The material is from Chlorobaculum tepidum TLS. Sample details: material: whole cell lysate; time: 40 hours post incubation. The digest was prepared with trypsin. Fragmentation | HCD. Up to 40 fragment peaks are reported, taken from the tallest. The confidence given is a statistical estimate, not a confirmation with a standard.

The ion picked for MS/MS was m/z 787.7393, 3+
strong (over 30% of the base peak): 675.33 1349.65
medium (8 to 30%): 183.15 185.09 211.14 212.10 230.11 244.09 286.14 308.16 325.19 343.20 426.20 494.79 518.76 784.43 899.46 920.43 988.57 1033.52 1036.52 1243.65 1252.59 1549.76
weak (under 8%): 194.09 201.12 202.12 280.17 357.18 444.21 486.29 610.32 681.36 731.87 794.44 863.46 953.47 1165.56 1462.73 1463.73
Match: QTLLGDALSLPSEHDSYVIFR - firm
Precursor error: -2.2 ppm
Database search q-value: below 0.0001
From protein: Alpha-amylase family protein (CT0304, Q8KFM2)
Protein positions: 793-813
Protein's organism: Chlorobaculum tepidum
Explained peaks:
| m/z | ion |
|---|---|
| 784.43 | y6 |
| 899.46 | y7 |
| 1036.52 | y8 |
| 518.76 | y8(2+) |
| 1165.56 | y9 |
| 1252.59 | y10 |
| 1349.65 | y11 |
| 675.33 | y11(2+) |
| 1549.76 | y13 |
| 953.47 | y17(2+) |
| 230.11 | b2 |
| 343.20 | b3 |
| 212.10 | b2-18 |
| 325.19 | b3-18 |
| 610.32 | b6-18 |
| 681.36 | b7-18 |
| 794.44 | b8-18 |
| 202.12 | a2 |
| 183.15 | LP-28 internal |
| 185.09 | PS internal |
| 201.12 | LS internal |
| 211.14 | LP internal |
| 244.09 | GDA internal |
| 286.14 | LGD internal |
| 357.18 | LGDA internal |